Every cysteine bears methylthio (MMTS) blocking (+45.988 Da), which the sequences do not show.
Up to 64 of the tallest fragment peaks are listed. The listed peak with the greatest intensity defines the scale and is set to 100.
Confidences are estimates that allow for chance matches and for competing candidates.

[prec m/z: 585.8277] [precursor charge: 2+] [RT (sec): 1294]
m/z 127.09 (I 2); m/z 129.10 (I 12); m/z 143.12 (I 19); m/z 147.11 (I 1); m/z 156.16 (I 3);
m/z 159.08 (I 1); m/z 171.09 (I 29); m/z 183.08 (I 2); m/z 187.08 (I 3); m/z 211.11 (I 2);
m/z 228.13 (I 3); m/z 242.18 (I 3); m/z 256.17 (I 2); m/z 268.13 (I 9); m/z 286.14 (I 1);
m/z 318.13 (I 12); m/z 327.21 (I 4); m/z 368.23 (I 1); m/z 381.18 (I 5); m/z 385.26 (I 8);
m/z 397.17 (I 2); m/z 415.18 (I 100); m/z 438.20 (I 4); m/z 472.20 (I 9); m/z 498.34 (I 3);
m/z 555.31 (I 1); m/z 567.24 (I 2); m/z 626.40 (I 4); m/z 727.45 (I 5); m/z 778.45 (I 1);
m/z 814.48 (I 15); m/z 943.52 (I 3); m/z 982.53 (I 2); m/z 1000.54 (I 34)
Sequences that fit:
1. AVGESTQIPLR (99%)
PTMs: none
Molecular formula: C50H87N15O17
Precursor error: +0.4 ppm
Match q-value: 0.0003
Order taken from the database: A1-V2, P9-R11
Identified fragments: 385.26 (y3), 498.34 (y4), 626.40 (y5), 727.45 (y6), 814.48 (y7), 943.52 (y8), 1000.54 (y9), 228.13 (b3), 368.23 (y3-NH3), 982.53 (y9-H2O), 143.12 (a2), 318.13 (int. EST)

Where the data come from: The sample derives from Saccharomyces cerevisiae. Sample conditions: material: extracellular vesicles. Protease: trypsin. Mass spectrometer used: Q Exactive.